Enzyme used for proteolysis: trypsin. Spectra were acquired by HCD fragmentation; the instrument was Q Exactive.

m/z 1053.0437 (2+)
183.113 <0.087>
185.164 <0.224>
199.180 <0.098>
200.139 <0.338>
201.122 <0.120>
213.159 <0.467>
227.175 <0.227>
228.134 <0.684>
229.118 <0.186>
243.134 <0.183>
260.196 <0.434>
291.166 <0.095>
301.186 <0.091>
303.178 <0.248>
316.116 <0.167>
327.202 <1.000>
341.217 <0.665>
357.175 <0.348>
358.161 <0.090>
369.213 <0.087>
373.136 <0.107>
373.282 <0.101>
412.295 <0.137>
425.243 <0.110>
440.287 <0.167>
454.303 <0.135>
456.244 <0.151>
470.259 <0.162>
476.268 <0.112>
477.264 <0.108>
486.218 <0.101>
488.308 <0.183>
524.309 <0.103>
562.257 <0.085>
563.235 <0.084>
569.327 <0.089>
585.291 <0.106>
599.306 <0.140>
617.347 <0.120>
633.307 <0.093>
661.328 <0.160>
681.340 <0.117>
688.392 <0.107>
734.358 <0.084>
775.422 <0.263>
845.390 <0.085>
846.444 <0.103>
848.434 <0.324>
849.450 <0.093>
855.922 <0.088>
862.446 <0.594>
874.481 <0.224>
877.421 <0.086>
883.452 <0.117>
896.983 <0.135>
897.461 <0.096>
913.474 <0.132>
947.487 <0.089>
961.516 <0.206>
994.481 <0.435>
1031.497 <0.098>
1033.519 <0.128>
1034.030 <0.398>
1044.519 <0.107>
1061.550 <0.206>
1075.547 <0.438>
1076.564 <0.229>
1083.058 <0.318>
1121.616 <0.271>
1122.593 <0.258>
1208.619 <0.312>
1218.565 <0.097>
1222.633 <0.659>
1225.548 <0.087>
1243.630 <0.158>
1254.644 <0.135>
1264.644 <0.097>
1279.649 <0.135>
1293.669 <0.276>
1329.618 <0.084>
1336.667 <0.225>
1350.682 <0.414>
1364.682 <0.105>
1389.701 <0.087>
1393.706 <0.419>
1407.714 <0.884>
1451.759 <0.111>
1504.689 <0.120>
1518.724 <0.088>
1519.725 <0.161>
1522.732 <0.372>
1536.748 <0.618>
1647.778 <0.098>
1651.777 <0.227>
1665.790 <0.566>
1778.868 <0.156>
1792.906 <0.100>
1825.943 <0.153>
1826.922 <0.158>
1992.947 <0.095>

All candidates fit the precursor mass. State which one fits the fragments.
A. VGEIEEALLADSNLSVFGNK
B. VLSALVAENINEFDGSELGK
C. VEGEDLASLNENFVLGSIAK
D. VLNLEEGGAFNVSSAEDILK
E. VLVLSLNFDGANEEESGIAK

Result: D, VLNLEEGGAFNVSSAEDILK. How many b and y ions does each candidate match? 1 for A, 2 for B, 1 for C, 22 for D and 1 for E.

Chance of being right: 99%
Annotation: 185.16: a2, 199.18: internal IL-CO, 200.14: internal LN-CO, 201.12: internal DI-CO, 213.16: b2, 227.18: internal IL, 228.13: internal LN, 229.12: internal DI, 243.13: internal LE, 260.20: y2, 316.12: internal EEG, 327.20: b3, 341.22: internal LNL, 357.18: internal NLE, 358.16: internal EDI, 373.14: internal EEGG, 373.28: y3, 440.29: b4, 470.26: internal LNLE, 486.22: internal NLEE, 488.31: y4, 569.33: b5, 617.35: y5, 681.34: b6-NH3, 688.39: y6, 775.42: y7, 862.45: y8, 883.45: b9, 961.52: y9, 1044.52: parent-NH3++, 1075.55: y10, 1222.63: y11, 1243.63: b12, 1293.67: y12, 1350.68: y13, 1389.70: y14-H2O, 1407.71: y14, 1518.72: y15-H2O, 1519.73: y15-NH3, 1536.75: y15, 1647.78: y16-H2O, 1665.79: y16, 1778.87: y17